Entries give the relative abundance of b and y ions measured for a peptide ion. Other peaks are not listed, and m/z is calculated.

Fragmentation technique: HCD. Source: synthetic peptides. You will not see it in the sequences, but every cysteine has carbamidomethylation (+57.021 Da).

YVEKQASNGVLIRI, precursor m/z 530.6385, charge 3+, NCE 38
132.102=20 y1,
257.689=3 y4++,
263.139=24 b2,
288.203=24 y2,
392.182=5 b3,
401.287=72 y3,
403.706=4 b7++,
514.371=100 y4,
613.440=12 y5,
648.335=5 b5,
670.461=29 y6,
719.372=7 b6,
784.504=18 y7,
871.536=16 y8,
942.573=23 y9,
977.469=4 b9,
1070.632=16 y10

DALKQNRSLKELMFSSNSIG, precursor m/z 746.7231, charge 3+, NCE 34
187.071=100 b2,
189.123=72 y2,
300.155=30 b3,
577.836=22 b10++,
642.357=56 b11++,
698.899=58 b12++,
764.419=60 b13++,
837.953=49 b14++,
881.469=35 b15++,
924.985=23 b16++,
982.007=29 b17++,
1025.523=38 b18++,
1026.549=26 y18++,
1026.569=26 b9,
1154.664=14 b10

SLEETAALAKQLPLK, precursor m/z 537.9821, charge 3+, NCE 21
147.113=1 y1,
201.123=20 b2,
330.166=3 b3,
357.250=1 y3,
399.266=1 y7++,
455.808=1 y8++,
459.209=1 b4,
491.326=1 y9++,
526.845=2 y10++,
560.256=1 b5,
577.369=6 y11++,
598.392=1 y5,
628.348=1 b12++,
641.890=18 y12++,
702.330=1 b7,
706.411=100 y13++,
762.953=1 y14++,
797.524=1 y7